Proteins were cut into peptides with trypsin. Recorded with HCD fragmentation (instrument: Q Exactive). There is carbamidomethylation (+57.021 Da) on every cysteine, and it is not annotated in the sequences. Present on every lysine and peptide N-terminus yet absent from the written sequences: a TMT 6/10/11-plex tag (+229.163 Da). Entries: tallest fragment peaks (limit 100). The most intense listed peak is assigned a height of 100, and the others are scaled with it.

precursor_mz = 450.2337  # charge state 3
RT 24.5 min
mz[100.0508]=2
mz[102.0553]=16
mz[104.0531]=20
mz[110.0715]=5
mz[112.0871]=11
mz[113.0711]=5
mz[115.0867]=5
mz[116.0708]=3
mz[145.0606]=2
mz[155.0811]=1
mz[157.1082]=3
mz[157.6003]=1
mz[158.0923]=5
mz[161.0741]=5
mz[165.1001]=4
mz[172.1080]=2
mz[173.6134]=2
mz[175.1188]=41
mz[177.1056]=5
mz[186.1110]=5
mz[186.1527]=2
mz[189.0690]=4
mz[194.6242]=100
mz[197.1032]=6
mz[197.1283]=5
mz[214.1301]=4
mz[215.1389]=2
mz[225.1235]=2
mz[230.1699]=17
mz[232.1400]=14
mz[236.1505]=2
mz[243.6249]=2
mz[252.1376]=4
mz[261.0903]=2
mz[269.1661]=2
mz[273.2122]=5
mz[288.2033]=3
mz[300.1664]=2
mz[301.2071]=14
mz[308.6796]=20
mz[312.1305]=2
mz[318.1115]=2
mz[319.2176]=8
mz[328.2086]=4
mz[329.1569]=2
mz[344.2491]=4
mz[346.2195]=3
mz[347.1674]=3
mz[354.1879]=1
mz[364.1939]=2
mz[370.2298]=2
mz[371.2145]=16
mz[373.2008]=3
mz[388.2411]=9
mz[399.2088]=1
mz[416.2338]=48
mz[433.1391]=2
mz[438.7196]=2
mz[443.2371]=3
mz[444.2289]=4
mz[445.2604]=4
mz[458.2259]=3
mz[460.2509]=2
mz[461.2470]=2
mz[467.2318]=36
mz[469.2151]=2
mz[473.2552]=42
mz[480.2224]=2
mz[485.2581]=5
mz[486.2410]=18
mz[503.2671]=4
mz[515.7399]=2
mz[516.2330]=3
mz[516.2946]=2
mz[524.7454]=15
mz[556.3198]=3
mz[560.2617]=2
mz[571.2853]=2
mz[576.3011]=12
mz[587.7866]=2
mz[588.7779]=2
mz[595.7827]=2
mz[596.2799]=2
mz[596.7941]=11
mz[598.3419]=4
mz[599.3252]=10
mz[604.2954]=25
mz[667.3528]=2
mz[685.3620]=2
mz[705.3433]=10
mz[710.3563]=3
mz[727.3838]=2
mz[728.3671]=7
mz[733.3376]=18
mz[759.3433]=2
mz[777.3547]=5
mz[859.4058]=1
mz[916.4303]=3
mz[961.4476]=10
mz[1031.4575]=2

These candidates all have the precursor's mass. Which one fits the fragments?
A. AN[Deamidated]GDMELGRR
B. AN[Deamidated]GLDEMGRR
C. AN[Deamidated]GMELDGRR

C, AN[Deamidated]GMELDGRR. The matched b and y ions number 11 for A, 11 for B and 17 for C.

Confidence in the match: 0.99
Peak identities:
E immonium 102.0553
M immonium 104.0531
R-NH3 immonium 112.0871
y1-H2O 157.1082
y2-NH3^2 157.6003
y1-NH3 158.0923
internal GM-CO 161.0741
y1 175.1188
y3-NH3^2 186.1110
internal GM 189.0690
y3^2 194.6242
internal GR 214.1301
cleaved tag 230.1699
y4-NH3^2 243.6249
y4^2 252.1376
internal ME 261.0903
a1 273.2122
y5-NH3^2 300.1664
b1 301.2071
y5^2 308.6796
internal GME 318.1115
internal DGR 329.1569
y6-H2O^2 364.1939
y3-H2O 370.2298
y3-NH3 371.2145
y6^2 373.2008
y3 388.2411
b2-NH3 399.2088
b2 416.2338
internal N[Deamidated]GME 433.1391
y7^2 438.7196
precursor-H2O^3 444.2289
a3 445.2604
y8-H2O^2 458.2259
y8^2 467.2318
b3 473.2552
y4-H2O 485.2581
y4-NH3 486.2410
y4 503.2671
y9-H2O^2 515.7399
y9-NH3^2 516.2330
y9^2 524.7454
a4 576.3011
b9^2 587.7866
y5-H2O 598.3419
y5-NH3 599.3252
b4 604.2954
a5 705.3433
y6-H2O 727.3838
y6-NH3 728.3671
b5 733.3376
y7-NH3 859.4058
y8-NH3 916.4303
b7 961.4476
y9-NH3 1031.4575